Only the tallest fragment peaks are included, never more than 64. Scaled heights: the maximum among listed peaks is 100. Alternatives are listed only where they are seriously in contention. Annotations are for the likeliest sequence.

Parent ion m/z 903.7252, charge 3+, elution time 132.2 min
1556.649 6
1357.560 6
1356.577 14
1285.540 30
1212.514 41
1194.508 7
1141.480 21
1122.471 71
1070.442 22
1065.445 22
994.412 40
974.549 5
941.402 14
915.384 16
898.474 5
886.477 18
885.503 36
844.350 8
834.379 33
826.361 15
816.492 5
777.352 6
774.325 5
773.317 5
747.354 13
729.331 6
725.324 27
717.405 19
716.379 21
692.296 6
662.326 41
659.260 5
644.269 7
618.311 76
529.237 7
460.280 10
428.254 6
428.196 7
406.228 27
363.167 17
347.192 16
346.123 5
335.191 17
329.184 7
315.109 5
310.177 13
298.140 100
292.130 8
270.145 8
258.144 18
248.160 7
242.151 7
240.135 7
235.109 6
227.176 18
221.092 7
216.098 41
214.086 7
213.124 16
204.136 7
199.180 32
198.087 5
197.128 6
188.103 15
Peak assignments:
- internal-PAE, 298.14
- y6, 618.31
- y11, 1122.47
- y9, 994.41
- y8, 834.38
- y12, 1285.54
- y4, 406.23
- y10, 1065.45
- y3, 335.19
- internal-AAYG, 363.17
- b2, 213.12
- y13, 1356.58
- y7, 747.35
- b3, 310.18
- internal-AYG, 292.13
- internal-PC(+57.02)GLTD, 644.27
- y2, 248.16
- internal-PC(+57.02)GL, 428.20
- y7-H2O, 729.33
- y15, 1556.65
- internal-PC(+57.02)G, 315.11
- internal-TDE, 346.12
Top candidate: (+42.01)-AVPAEPC(+57.02)GLTDEAAYGAC(+57.02)SEPDASTK
Probability correct: 0.99
Modified residues: acetylation on the N-terminus, carbamidomethylation on C7 and carbamidomethylation on C18; Chemical formula: C112H173N29O45S2; Bonds covered: 14 of 25; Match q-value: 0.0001; Measured neutral mass: 2708.154 Da; Order not shown by the fragments: A1-V2, A4-D11, E12-A13, P21-D22, T25-K26

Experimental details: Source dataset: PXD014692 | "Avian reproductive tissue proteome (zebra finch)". Sample from Taeniopygia guttata. The study characterises the germline-restricted chromosome (GRC) of the zebra finch and tests whether GRC-linked gene paralogs are translated. Testes from seven males and ovaries from two females were analysed by gel-fractionated shotgun proteomics, searching for peptides specific to GRC-linked versus autosomal paralogs. Sample conditions: run type: fraction series; extract: RIPA buffer protein extract, SDS-PAGE in-gel tryptic digest. Proteolysis was carried out with trypsin. The peptide ions were fragmented by HCD; the mass spectrometer was Q Exactive.